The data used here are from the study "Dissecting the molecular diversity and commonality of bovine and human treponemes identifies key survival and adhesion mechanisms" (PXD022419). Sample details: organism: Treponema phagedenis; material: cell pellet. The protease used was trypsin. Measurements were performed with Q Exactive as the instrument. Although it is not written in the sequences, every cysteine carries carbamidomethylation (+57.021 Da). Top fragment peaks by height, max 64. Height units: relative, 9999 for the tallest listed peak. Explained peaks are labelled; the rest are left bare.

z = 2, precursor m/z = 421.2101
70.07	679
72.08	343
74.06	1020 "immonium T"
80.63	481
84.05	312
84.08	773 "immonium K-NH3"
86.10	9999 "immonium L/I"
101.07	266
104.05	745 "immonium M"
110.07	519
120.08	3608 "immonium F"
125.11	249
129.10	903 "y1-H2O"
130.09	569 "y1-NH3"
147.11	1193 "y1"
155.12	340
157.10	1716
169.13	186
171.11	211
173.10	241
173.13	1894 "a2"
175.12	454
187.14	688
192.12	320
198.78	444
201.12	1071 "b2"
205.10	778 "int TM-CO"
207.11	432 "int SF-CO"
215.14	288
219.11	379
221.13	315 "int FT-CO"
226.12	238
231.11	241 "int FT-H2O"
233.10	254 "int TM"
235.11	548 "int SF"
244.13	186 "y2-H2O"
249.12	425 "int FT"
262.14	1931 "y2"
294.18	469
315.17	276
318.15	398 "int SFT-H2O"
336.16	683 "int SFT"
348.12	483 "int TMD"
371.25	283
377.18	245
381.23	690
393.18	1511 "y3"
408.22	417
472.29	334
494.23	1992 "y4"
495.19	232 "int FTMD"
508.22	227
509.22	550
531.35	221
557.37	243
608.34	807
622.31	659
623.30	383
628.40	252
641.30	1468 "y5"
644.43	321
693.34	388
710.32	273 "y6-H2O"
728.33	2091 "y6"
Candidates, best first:
- LSFTMDK | confident
PTMs: none; Precursor error: +0.6 ppm; Intensity explained: 70%; From protein: Dipeptidase (FUT82_00965, A0A0B7H1H7); Location: 475-481